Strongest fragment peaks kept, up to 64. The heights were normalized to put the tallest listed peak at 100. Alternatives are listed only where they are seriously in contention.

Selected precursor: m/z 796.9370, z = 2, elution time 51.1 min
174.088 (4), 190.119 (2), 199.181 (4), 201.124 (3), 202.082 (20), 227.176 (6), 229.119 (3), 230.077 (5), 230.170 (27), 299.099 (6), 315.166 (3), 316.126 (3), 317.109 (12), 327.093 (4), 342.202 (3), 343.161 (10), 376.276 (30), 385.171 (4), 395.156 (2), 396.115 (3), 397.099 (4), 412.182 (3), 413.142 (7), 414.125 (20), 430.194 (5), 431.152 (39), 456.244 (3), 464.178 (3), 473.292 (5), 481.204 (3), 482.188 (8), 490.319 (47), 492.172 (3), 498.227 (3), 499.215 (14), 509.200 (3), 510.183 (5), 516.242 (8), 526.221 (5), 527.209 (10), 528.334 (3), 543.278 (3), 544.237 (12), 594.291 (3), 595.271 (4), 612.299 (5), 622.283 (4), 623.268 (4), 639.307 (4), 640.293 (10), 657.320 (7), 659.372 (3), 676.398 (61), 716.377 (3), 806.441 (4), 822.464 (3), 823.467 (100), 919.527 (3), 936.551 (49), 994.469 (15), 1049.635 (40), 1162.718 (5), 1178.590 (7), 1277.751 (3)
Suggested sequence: NSNDILIFWNK(+229.16) - 99%
PTMs: a TMT 6/10/11-plex tag on K11
Chemical formula: C71[13C]4H114N17[15N]O20
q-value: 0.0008
From protein: C-reactive protein (Crp, P14847)
Organism: Mus musculus
Neutral mass: 1591.859 Da
Stretches of unproven order: N1-S2
Matched peaks:
* 174.088 = a2
* 199.181 = int. IL-CO
* 201.124 = int. DI-CO
* 202.082 = b2
* 227.176 = int. IL
* 229.119 = int. DI
* 230.077 = int. ND
* 230.170 = whole tag
* 299.099 = b3-NH3
* 316.126 = b3
* 317.109 = int. SND
* 342.202 = int. DIL
* 343.161 = int. NDI
* 376.276 = y1
* 413.142 = b4-H2O
* 414.125 = b4-NH3
* 430.194 = int. SNDI
* 431.152 = b4
* 456.244 = int. NDIL
* 473.292 = y2-NH3
* 490.319 = y2
* 516.242 = a5
* 526.221 = b5-H2O
* 527.209 = b5-NH3
* 544.237 = b5
* 639.307 = b6-H2O
* 640.293 = b6-NH3
* 657.320 = b6
* 659.372 = y3-NH3
* 676.398 = y3
* 806.441 = y4-NH3
* 823.467 = y4
* 919.527 = y5-NH3
* 936.551 = y5
* 1049.635 = y6
* 1162.718 = y7
* 1277.751 = y8

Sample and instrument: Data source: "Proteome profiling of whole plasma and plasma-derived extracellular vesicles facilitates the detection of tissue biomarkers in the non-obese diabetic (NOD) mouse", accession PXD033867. The sample derives from Mus musculus. Experimental condition: strain: NOD; fraction: HiRIEF fraction 02. Proteolysis: trypsin. The instrument was Q Exactive HF, and the fragmentation method was HCD.